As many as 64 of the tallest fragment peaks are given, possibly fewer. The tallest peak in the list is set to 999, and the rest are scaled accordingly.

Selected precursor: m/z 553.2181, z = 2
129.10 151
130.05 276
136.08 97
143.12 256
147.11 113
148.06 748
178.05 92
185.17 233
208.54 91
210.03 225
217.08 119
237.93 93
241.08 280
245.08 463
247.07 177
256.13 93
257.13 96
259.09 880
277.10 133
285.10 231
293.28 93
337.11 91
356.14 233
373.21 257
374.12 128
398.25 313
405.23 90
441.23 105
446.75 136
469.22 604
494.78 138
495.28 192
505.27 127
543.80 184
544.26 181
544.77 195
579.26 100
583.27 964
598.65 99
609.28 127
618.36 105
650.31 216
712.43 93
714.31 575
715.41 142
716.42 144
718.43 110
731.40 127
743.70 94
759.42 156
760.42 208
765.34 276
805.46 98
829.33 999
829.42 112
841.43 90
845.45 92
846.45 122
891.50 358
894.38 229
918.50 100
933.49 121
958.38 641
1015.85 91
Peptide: HM[Oxidation]AINMDEE
Probability: 0.99
Elemental formula: C43H68N12O18S2
Theoretical neutral mass: 1104.4216 Da
Cleavages seen: 7 of 8
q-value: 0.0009
Order not fixed by the main ion series: H1-M2
Peak labels:
- 148.06: y1
- 277.10: y2
- 285.10: b2
- 356.14: b3
- 469.22: b4
- 583.27: b5
- 714.31: b6
- 829.33: b7
- 958.38: b8
- 130.05: y1-18
- 259.09: y2-18
- 374.12: y3-18
- 405.23: b4-64
- 650.31: b6-64
- 765.34: b7-64
- 894.38: b8-64
- 441.23: a4
- 217.08: int. DE-28
- 245.08: int. DE
- 247.07: int. MD

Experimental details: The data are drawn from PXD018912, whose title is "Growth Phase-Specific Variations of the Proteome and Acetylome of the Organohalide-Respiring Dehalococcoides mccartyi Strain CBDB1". Sample origin: Dehalococcoides mccartyi CBDB1. The sample: strain: CBDB1; material: cells; medium: carbonate-buffered synthetic medium with acetate, hydrogen and 1,2,3-trichlorobenzene. Cleavage enzyme: trypsin.